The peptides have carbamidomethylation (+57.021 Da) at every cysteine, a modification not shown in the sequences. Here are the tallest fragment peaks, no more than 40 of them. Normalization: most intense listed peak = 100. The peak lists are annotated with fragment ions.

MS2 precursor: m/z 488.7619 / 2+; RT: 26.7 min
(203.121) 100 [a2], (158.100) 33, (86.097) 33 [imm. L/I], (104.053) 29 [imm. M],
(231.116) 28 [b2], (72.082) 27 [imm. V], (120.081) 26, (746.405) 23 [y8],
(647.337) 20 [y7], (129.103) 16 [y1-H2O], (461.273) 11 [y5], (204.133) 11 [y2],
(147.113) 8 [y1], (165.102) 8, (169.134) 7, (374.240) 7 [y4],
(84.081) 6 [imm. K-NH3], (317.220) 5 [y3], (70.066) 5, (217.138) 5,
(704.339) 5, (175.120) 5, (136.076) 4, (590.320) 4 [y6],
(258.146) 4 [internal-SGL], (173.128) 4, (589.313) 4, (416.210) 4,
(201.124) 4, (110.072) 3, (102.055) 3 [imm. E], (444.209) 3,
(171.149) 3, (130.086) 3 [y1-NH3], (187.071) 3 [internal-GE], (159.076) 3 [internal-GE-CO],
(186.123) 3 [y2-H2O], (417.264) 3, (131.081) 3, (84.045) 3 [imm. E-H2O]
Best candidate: MVVGESGLGK, 99%
Formula: C41H73N11O14S | Cleavages seen: 8 of 9 | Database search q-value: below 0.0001 | Residues the ladder does not order: M1-V2

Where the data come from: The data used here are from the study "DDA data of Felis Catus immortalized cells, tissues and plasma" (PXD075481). Species: Felis catus. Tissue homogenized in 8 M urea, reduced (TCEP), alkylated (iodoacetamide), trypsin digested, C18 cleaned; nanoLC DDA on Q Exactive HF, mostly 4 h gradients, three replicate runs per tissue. Digestion was done with trypsin. Measured on Q Exactive HF (HCD).